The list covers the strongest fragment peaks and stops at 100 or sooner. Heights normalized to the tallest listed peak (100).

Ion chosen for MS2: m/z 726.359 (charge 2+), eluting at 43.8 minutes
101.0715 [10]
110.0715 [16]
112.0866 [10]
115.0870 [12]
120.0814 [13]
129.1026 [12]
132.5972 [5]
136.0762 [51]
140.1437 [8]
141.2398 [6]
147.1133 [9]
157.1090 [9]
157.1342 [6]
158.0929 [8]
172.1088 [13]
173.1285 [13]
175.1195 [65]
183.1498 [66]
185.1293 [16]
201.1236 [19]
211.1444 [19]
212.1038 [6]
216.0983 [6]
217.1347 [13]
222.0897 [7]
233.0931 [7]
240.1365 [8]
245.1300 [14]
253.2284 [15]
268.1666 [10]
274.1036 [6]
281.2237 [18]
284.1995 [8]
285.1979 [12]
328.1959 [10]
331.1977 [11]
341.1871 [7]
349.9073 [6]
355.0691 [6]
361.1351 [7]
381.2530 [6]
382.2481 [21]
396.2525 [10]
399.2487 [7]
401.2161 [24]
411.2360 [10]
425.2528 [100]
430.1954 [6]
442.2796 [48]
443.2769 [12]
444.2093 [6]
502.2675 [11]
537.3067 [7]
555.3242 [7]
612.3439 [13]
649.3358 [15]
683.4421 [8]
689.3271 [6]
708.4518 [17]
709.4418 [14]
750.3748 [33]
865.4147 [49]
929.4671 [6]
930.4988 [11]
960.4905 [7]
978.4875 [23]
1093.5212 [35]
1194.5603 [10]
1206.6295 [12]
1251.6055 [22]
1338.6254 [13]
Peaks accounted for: y1 (175.1195), y7 (865.4147), y9 (1093.5212), y6 (750.3748), y3 (401.2161), y8 (978.4875), y11 (1251.6055), b2 (201.1236), y5 (649.3358), imm(F) (120.0814), y12 (1338.6254), a2 (173.1285), y4 (502.2675), imm(R-NH3) (112.0866), y10 (1194.5603), y1-H2O (157.1090), b3-H2O (240.1365), y1-NH3 (158.0929), int(SGTD) (361.1351), b4-H2O (341.1871), y8-H2O (960.4905), int(GTD) (274.1036)
Sequence: LSGTDLDTFTPER
How sure: secure
Next best: none
PTMs: none
Share of listed intensity explained: 36%
Cleavages seen: 11 of 12
Protein: Genetic interactor of prohibitin 5, mitochondrial (GEP5, Q12393)
Organism: Saccharomyces cerevisiae
Precursor neutral mass: 1450.703 Da

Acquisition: The sample originates from Saccharomyces cerevisiae. Sample conditions: material: mitochondria; genotype: wild type; method: Orbitrap Exploris 480, DDA positive mode. The peptides result from digestion with trypsin. Fragmentation = HCD.